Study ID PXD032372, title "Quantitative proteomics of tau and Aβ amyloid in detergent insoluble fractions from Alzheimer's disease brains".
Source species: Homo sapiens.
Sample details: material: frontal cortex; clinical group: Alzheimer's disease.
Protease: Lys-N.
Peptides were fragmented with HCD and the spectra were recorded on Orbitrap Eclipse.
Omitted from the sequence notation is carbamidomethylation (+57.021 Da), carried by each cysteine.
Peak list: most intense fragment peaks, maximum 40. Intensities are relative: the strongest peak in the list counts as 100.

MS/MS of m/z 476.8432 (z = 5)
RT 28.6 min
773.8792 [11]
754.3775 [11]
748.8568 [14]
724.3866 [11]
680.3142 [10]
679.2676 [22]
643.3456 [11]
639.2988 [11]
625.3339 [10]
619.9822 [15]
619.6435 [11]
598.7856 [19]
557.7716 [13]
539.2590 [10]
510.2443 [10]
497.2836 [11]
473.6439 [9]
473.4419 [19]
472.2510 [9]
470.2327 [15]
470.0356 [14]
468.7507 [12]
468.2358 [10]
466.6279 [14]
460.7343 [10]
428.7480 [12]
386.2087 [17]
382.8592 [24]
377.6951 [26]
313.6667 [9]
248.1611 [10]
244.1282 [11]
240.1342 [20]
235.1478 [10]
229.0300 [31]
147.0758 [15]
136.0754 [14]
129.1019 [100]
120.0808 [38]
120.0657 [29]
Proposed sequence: KRTQEQISNVKYHEDFEKT (prob. 90%)
Calculated mass: 2379.1819 Da
Error: -1.0 ppm
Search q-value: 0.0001
Source protein: Isoform 2 of Nebulette (NEBL, O76041-2)
Protein positions: 111-129
Taxon: Homo sapiens
Measured neutral mass: 2379.180 Da
Residues the ladder does not order: K1-E5, S8-V10, K11-E14, F16-E17
Marked peaks: 120.0657 y_1, 120.0808 Imm-F, 136.0754 Imm-Y, 248.1611 y_2, 313.6667 b_5-17^2, 377.6951 b_6-17^2, 386.2087 b_6^2, 473.4419 parent-17^5, 473.6439 parent-17^5+i, 497.2836 b_4-17, 598.7856 y_9^2, 619.6435 b_15^3, 619.9822 b_15^3+i, 625.3339 b_5-18, 639.2988 y_5, 643.3456 b_5, 748.8568 y_12^2, 754.3775 b_18^3